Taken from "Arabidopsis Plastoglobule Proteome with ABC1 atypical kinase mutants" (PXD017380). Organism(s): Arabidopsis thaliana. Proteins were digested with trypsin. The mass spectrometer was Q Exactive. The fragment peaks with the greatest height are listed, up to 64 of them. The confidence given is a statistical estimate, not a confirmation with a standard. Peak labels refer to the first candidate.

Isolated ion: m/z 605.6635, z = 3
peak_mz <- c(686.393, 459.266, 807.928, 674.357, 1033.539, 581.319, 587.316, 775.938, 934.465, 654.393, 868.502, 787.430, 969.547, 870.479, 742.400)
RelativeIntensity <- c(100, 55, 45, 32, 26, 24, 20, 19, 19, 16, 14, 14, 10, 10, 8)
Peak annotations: 587.316 (y7), 674.357 (y8 +S), 787.430 (y9 +I), 934.465 (y10 +M(ox)), 1033.539 (y11 +V), 581.319 (y12++ +K), 686.393 (y14++ +PL), 807.928 (y16++ +NE), 654.393 (y14-CH4SO++), 742.400 (y15-NH3++)
Hits:
#1 SINEPLKVM(ox)ISGAPASGK (fairly high, 90%)
Modified residues: oxidation on M9
Chemical formula: C78H135N21O26S
Theoretical neutral mass: 1813.9608 Da
Share of listed intensity explained: 74%
Bond coverage: 8 of 17
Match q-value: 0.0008
Neutral mass: 1813.969 Da
Stretches of unproven order: S1-I2, N3-E4, P5-L6, G12-K18